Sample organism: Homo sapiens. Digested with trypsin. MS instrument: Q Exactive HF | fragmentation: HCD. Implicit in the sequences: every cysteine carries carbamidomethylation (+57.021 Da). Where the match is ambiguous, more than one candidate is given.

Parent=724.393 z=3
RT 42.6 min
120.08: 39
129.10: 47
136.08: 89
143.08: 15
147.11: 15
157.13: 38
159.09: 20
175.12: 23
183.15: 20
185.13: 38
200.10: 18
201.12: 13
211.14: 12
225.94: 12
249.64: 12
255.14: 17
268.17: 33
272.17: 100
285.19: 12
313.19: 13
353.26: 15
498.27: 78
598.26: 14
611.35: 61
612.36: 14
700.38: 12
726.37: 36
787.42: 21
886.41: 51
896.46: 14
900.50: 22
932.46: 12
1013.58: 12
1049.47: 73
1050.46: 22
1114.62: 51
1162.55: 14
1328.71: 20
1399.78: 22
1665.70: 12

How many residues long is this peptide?
Residue count: 21.

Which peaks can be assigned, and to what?
175.12 (y1); 700.38 (y6); 787.42 (y7); 900.50 (y8); 1013.58 (y9); 1114.62 (y10); 1328.71 (y12); 1399.78 (y13); 143.08 (b1); 200.10 (b2); 313.19 (b3); 285.19 (a3); 120.08 (F immonium)

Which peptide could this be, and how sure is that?
[Carbamyl]-VGLSGMAIADVTLLSGFHALR
P(correct): 0.85

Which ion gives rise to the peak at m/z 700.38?
For m/z 700.38, the assignment is y6: the last 6 residues (GFHALR), charge 1+.

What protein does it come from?
Complement C4-A (C4A, P0C0L4), residues 1478 to 1498 (shared; other genes: 1).

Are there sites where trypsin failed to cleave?
There are none.

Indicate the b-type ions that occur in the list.
b1, b2 and b3.